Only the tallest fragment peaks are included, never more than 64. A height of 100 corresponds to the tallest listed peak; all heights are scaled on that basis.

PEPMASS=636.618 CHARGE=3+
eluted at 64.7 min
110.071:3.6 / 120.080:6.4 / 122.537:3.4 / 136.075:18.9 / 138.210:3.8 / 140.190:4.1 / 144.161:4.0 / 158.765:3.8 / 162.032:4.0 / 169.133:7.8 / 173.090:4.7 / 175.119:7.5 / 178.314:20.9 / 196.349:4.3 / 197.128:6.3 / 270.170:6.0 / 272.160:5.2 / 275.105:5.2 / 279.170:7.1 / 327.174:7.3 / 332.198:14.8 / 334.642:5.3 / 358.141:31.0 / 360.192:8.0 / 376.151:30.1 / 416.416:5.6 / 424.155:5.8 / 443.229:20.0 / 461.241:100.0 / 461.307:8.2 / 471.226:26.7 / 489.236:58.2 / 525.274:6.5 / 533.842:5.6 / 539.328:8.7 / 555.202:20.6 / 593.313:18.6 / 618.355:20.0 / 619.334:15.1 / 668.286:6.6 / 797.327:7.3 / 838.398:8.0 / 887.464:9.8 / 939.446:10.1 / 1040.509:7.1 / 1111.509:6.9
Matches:
- HGDNMIEATTNMPWYK (0.90)
Modifications: none
Bond coverage: 6 of 15
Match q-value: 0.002
Termini: one end was not made by the enzyme
Matched peaks: immonium H (110.071), immonium Y (136.075), b5 (555.202), y4 (593.313), b6 (668.286), b7 (797.327), y6 (838.398), y7 (939.446)

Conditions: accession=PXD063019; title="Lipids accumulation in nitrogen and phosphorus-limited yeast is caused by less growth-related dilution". Species in the dataset: Yarrowia lipolytica and Rhodotorula toruloides. Sample conditions: strain: IFO0880; material: cells; method: label-free data-dependent acquisition, Orbitrap Fusion Lumos. Cleaved with trypsin. Peptide fragmentation: HCD.